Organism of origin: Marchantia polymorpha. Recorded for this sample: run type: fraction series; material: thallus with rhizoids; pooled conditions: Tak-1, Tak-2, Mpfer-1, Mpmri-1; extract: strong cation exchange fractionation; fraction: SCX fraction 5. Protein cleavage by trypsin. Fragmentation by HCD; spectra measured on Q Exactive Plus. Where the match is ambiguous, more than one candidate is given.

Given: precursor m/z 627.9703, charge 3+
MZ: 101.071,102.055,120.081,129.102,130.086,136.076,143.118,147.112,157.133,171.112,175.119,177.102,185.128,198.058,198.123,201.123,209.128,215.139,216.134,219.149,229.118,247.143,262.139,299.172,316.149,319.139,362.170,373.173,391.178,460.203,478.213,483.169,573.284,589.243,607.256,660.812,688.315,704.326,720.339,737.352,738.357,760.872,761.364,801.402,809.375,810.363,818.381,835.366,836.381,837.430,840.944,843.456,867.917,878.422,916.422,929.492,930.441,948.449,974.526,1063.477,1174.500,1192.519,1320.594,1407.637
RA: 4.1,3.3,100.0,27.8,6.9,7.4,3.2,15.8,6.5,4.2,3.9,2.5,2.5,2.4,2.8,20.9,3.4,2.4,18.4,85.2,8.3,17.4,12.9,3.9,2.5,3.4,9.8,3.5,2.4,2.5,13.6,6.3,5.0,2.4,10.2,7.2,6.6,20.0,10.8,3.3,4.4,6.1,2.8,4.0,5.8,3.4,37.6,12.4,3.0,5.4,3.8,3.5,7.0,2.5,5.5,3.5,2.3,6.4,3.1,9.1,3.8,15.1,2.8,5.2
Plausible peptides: {"FVDISKEDLDLESEDK": "99%"}
Molecular formula: C81H128N18O33 | Calculated mass: 1880.8891 Da | Bond coverage: 15 of 15 | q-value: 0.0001 | Neutral mass: 1880.889 Da
Fragment annotation: 147.11 (y1), 262.14 (y2), 391.18 (y3), 478.21 (y4), 607.26 (y5), 720.34 (y6), 835.37 (y7), 948.45 (y8), 1063.48 (y9), 1192.52 (y10), 660.81 (y11^2), 1407.64 (y12), 704.33 (y12^2), 760.87 (y13^2), 818.38 (y14^2), 867.92 (y15^2), 247.14 (b2), 362.17 (b3), 129.10 (y1-H2O), 130.09 (y1-NH3), 373.17 (y3-H2O), 460.20 (y4-H2O), 589.24 (y5-H2O), 930.44 (y8-H2O), 1174.50 (y10-H2O), 809.38 (y14-H2O^2), 737.35 (b13-H2O^2), 219.15 (a2), 198.12 (internal SK-H2O), 201.12 (internal IS), 216.13 (internal SK), 229.12 (internal DI), 316.15 (internal DIS), 102.06 (imm E), 120.08 (imm F)